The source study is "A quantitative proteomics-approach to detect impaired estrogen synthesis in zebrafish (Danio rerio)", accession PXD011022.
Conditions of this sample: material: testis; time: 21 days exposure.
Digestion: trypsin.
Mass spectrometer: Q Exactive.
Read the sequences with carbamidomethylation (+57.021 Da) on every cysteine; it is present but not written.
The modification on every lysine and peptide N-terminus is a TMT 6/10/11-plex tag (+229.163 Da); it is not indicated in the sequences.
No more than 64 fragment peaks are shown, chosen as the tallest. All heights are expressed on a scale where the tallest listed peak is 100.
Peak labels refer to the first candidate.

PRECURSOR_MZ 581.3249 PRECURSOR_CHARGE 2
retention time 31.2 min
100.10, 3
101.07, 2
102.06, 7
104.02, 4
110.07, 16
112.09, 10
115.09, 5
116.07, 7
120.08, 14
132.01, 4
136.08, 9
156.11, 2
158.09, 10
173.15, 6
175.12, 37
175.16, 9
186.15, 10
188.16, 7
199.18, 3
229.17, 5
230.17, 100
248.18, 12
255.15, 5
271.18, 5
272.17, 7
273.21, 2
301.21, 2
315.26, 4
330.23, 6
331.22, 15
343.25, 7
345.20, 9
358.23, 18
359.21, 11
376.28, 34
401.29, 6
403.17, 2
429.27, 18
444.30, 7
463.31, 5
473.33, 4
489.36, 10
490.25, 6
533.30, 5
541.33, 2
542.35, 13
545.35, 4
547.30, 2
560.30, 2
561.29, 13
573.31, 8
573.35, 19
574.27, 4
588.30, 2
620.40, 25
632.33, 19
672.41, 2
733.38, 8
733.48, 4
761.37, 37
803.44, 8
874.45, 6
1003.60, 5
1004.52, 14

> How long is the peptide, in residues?
Its length is 8 residues.

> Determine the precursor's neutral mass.
1160.635 Da, obtained as 2 × (m/z − 1.00728).

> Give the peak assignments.
175.12,y1 +R
401.29,y3 +LI
672.41,y6 +AAE
803.44,y7 +M
359.21,b1 +E
490.25,b2 +M
561.29,b3 +A
632.33,b4 +A
761.37,b5 +E
874.45,b6 +L
158.09,y1-NH3
271.18,y2-NH3
331.22,a1
533.30,a3
733.38,a5
403.17,internal MAAE
102.06,E immonium
112.09,R-NH3 immonium
230.17,cleaved tag

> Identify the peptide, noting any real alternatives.
EMAAELIR, firm

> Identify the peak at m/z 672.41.
What appears at m/z 672.41 is y6, namely the last 6 residues (AAELIR), charge 1+.

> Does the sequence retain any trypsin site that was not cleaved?
None.